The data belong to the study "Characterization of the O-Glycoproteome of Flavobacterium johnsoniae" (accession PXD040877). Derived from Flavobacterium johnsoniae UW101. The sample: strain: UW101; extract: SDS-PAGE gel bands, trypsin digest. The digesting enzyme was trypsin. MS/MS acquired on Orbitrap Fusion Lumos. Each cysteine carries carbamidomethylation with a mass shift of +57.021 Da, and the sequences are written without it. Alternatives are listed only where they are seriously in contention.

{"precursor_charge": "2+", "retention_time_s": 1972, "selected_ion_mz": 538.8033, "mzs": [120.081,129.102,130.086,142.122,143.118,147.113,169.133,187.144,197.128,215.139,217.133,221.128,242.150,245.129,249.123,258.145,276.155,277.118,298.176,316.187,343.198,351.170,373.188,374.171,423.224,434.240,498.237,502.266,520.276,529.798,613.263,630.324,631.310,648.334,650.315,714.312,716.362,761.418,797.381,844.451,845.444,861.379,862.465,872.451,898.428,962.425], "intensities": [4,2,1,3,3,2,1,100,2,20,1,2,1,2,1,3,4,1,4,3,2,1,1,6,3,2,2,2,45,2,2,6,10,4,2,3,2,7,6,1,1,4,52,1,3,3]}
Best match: TITLQPFEK
Confidence: 99%
Chemical formula: C50H81N11O15 | Precursor mass error: +0.6 ppm | Intensity explained: 88% | Bonds covered: 7 of 8 | Protein: Ribosome-recycling factor (frr, A5FMF6) | Precursor neutral mass: 1075.592 Da | Order not shown by the fragments: T1-I2
Interpreted peaks: 147.113 -> y1 +K, 276.155 -> y2 +E, 423.224 -> y3 +F, 520.276 -> y4 +P, 648.334 -> y5 +Q, 761.418 -> y6 +L, 862.465 -> y7 +T, 215.139 -> b2 +TI, 316.187 -> b3 +T, 129.102 -> y1-H2O, 130.086 -> y1-NH3, 258.145 -> y2-H2O, 502.266 -> y4-H2O, 630.324 -> y5-H2O, 631.310 -> y5-NH3, 844.451 -> y7-H2O, 845.444 -> y7-NH3, 197.128 -> b2-H2O, 298.176 -> b3-H2O, 187.144 -> a2, 529.798 -> precursor-H2O++, 217.133 -> internal PF-CO, 242.150 -> internal LQ, 245.129 -> internal PF, 249.123 -> internal FE-CO, 277.118 -> internal FE, 343.198 -> internal TLQ, 373.188 -> internal QPF, 374.171 -> internal PFE, 120.081 -> F immonium
Apparently also in the isolation window: ITFTDFGM(ox)K/2 at m/z 538.26, with 351.170 -> y3, 498.237 -> y4, 613.263 -> y5, 714.312 -> y6, 861.379 -> y7, 962.425 -> y8